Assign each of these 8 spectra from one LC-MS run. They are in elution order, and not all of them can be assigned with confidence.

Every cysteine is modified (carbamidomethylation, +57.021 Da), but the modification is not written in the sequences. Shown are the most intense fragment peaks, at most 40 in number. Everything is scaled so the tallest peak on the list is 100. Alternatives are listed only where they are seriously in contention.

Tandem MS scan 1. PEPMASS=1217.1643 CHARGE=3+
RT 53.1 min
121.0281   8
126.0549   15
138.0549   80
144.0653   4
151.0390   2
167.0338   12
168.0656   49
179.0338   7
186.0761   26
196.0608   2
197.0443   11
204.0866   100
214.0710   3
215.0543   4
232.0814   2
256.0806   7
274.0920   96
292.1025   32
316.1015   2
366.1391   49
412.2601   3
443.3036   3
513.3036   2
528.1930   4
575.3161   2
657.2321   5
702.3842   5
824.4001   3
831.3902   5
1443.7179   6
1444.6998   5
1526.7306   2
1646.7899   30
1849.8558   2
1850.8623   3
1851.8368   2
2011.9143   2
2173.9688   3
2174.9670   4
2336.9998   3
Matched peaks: no assignments
Candidate: no peptide assigned

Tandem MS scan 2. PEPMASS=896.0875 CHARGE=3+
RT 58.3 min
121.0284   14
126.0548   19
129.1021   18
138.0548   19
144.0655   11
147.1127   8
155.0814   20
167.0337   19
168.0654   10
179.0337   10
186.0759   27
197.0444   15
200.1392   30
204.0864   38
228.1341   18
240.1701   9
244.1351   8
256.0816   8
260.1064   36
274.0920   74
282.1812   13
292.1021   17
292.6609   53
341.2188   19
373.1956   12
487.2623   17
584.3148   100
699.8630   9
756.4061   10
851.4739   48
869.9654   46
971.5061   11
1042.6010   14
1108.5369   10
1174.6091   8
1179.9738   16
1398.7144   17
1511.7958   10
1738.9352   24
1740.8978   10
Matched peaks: no assignments
Candidate: unidentified

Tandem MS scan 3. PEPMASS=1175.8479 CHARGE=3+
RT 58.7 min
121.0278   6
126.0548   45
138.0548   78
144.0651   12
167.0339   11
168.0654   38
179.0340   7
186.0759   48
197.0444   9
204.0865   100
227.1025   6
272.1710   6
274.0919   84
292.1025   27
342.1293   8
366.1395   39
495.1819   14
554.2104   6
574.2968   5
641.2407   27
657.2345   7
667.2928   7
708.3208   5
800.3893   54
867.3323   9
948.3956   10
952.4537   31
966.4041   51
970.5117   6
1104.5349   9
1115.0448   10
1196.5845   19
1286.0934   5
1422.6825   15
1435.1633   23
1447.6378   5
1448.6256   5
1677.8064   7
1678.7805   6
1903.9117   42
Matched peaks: no assignments
Candidate: no reliable match

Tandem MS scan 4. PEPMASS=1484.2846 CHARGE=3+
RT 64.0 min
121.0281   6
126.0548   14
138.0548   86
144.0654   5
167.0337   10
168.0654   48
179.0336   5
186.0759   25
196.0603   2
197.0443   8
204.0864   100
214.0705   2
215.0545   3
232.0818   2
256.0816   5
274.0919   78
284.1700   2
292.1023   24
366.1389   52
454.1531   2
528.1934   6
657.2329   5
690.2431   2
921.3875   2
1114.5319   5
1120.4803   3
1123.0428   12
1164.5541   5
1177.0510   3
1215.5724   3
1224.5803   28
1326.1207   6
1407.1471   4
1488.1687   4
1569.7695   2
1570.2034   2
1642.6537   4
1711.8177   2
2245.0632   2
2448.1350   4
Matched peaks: no assignments
Candidate: none found

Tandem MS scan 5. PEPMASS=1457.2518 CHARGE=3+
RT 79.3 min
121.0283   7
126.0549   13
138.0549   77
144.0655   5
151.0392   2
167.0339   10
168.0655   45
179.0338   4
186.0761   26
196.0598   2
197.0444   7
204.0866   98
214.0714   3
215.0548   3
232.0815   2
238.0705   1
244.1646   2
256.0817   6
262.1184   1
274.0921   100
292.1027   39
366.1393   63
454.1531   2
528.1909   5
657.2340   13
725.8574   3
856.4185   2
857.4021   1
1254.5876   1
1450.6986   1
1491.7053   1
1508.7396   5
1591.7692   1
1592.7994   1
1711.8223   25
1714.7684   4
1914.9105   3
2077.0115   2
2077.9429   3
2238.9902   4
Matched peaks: no assignments
Candidate: unassigned

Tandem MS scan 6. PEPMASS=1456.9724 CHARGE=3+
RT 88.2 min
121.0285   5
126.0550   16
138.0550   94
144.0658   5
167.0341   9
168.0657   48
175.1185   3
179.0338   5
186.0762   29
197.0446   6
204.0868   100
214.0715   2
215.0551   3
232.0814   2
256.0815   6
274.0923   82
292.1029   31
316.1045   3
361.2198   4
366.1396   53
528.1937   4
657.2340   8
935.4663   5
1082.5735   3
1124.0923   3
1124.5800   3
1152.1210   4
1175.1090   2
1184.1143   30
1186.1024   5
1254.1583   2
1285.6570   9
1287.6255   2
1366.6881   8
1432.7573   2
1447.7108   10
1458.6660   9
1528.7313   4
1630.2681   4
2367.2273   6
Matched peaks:
175.1185 y1+ +R
361.2198 y3+ +SV
1447.7108 y14+
935.4663 b8+
1285.6570 b12-H2O+
138.0550 HexNAc fragment
144.0658 HexNAc fragment
168.0657 HexNAc-2H2O
186.0762 HexNAc-H2O
204.0868 HexNAc
274.0923 NeuAc-H2O
292.1029 NeuAc
366.1396 HexHexNAc
528.1937 Hex2HexNAc
657.2340 HexHexNAcNeuAc
1082.5735 Y0++
1184.1143 Y1++
1366.6881 Y3++
1528.7313 Y5++
2367.2273 Y1+
Candidate: KTLSWTM(ox)APSALGVMN(HexNAc4Hex5NeuAc2)VSVR - 90%
Mods: oxidation on M7 and an N-glycan of composition HexNAc4Hex5NeuAc2 on N16 | Order taken from the database: K1-T6, M7-A8, P9-V17, S18-V19

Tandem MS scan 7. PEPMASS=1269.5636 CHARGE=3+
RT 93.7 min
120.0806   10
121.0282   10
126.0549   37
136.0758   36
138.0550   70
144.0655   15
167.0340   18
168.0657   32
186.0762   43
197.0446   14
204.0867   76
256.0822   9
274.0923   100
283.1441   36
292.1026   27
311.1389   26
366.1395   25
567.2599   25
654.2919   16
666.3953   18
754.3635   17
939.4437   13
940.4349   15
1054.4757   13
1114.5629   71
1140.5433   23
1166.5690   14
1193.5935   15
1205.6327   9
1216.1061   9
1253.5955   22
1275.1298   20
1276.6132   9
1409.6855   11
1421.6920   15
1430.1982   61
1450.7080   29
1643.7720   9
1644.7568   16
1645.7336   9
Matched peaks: no assignments
Candidate: unassigned

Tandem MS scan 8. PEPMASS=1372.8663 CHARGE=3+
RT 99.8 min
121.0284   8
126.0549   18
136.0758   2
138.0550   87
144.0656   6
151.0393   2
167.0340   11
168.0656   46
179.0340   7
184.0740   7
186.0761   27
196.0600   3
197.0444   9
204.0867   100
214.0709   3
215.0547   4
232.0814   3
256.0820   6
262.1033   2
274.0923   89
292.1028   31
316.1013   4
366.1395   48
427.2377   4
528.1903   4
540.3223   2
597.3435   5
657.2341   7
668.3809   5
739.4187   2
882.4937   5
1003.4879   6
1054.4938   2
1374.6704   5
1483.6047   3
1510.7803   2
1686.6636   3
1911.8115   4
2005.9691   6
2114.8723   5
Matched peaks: no assignments
Candidate: none found

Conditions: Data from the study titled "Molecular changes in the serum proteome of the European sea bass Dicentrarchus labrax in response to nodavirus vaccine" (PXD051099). The biological source of the sample is Dicentrarchus labrax. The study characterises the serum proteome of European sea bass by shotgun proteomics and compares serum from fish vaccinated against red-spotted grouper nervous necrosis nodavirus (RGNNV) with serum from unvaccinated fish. Sample details: material: blood serum. Protease used: trypsin. Mass spectrometer: Orbitrap Exploris 480.